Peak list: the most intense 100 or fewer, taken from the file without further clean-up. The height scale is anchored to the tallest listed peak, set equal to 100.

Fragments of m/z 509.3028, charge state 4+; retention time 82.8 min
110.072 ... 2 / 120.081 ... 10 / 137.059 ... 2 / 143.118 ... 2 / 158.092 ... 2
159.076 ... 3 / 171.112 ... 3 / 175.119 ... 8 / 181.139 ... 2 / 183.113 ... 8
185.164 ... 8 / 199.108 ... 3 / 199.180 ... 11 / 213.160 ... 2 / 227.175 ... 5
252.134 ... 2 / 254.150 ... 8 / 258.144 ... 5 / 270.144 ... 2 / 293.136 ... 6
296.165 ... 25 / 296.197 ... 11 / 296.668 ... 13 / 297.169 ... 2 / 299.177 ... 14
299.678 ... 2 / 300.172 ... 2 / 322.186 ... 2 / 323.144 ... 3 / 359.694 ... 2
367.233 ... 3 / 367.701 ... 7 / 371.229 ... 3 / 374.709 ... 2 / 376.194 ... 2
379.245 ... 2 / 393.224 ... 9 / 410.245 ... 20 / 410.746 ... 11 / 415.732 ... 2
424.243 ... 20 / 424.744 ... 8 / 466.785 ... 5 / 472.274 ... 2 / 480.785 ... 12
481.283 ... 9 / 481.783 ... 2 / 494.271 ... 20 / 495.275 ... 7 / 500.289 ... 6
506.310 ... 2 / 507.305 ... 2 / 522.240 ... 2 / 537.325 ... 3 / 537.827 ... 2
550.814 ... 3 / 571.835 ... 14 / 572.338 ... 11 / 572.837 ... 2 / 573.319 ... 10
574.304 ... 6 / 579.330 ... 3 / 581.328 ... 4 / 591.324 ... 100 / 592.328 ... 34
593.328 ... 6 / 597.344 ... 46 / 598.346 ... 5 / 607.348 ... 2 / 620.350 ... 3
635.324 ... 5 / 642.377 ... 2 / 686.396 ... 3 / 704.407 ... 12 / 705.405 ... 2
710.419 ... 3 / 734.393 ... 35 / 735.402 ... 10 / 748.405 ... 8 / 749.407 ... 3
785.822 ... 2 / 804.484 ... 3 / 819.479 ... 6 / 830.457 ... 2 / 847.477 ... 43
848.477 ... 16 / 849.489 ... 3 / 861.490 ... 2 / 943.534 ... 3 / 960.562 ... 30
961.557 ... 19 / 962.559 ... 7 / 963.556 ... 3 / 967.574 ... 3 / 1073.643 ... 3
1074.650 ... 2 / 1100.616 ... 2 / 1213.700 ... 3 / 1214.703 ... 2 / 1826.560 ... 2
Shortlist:
1. VLGHVNNILISAVLPTAFR (very strong, 99%)
Modified residues: none | Mass error: +1.7 ppm | Matched intensity: 73% | Backbone bonds with an ion: 13 of 18 | From protein: Ganglioside-induced differentiation-associated protein 1 (GDAP1, Q8TB36) | Position in protein: 292-310 | Order not fixed by the main ion series: V1-L2, G3-V5, S11-V13
Ions assigned: y1 175.12; y2 322.19; y3 393.22; y4 494.27; y5 591.32; y5++ 296.17; y6 704.41; b2 213.16; b5 506.31; b6 620.35; b7 734.39; b7++ 367.70; b8 847.48; b8++ 424.24; b9 960.56; b9++ 480.79; b10 1073.64; b10++ 537.33; y1-NH3 158.09; y3-NH3 376.19; y5-H2O 573.32; y6-H2O 686.40; b8-NH3 830.46; b8-NH3++ 415.73; b9-NH3 943.53; b9-NH3++ 472.27; b11-H2O++ 571.84; b12-H2O 1213.70; a2 185.16; a8 819.48; int. LG-CO 143.12; int. SA 159.08; int. LG 171.11; int. PT 199.11; int. IL-CO 199.18; int. IL 227.18; int. PTA-H2O 252.13; int. SAV 258.14; int. PTA 270.14; int. ISAV 371.23; immonium H 110.07; immonium F 120.08; y5++ M+1 296.67; y5++ M+2 297.17; b8++ M+1 424.74; b9++ M+1 481.28; b9++ M+2 481.78; y4 M+1 495.28; b10++ M+1 537.83; b11-H2O++ M+1 572.34; b11-H2O++ M+2 572.84; y5 M+1 592.33; y5 M+2 593.33; y6 M+1 705.41; b7 M+1 735.40; b8 M+1 848.48; b9 M+1 961.56; b9 M+2 962.56; b9 M+3 963.56; b10 M+1 1074.65; b12-H2O M+1 1214.70

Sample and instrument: Sample origin: Homo sapiens. Recorded for this sample: extract: diGly (K-epsilon-GG) ubiquitin remnant enrichment; method: triplex SILAC (light/medium/heavy), basic reversed-phase fractionation, Q Exactive; silac mix: light DMSO, medium lenalidomide 1 uM, heavy lenalidomide 10 uM; fraction: 8. The sample was digested using trypsin. The method of fragmentation was HCD.